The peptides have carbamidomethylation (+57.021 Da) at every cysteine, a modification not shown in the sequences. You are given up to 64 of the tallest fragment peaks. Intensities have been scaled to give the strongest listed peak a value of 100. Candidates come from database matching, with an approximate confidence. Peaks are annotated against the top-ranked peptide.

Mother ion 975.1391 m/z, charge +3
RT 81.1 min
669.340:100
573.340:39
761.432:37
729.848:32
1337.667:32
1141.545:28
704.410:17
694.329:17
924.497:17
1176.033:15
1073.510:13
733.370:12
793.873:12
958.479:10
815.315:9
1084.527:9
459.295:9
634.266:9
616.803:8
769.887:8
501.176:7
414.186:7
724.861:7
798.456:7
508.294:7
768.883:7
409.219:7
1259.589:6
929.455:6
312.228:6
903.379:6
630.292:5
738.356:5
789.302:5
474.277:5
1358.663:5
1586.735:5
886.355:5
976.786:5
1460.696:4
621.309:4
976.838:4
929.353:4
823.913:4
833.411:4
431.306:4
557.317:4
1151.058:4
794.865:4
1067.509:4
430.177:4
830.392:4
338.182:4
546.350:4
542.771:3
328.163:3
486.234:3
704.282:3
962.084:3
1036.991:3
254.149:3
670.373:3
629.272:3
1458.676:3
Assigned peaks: 338.182 is y2, 409.219 is y3, 508.294 is y4, 704.410 is y6, 761.432 is y7, 924.497 is y8, 1084.527 is y9, 542.771 is y9++, 1141.545 is y10, 1337.667 is y12, 669.340 is y12++, 733.370 is y13++, 768.883 is y14++, 1176.033 is y20++, 312.228 is b3, 459.295 is b4, 573.340 is b5, 798.456 is b7, 958.479 is b8, 1073.510 is b9, 1259.589 is b10, 1458.676 is b12, 1586.735 is b13, 1067.509 is y9-NH3, 724.861 is y13-NH3++, 254.149 is int. PVG, 328.163 is int. QAQ, 501.176 is int. PQCD, 634.266 is int. PVGCYG, 815.315 is int. PQCDWQ
Putative peptide: IVVFNPQCDWQAQPVGCYGPVVAYR (confidence 0.99)
PTMs: only the fixed ones
Molecular formula: C133H195N35O36S2
Precursor mass error: +0.3 ppm
Bond coverage: 18 of 24
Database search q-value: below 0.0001
Neutral mass: 2922.395 Da

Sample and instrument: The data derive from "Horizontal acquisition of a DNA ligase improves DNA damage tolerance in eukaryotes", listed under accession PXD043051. The sample was sourced from Adineta vaga. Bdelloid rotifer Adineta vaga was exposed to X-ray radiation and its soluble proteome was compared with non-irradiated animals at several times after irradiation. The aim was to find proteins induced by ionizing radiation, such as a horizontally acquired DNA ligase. Sample conditions: material: whole animal soluble protein extract. The enzyme used for digestion was trypsin. The peptides were measured on timsTOF Pro.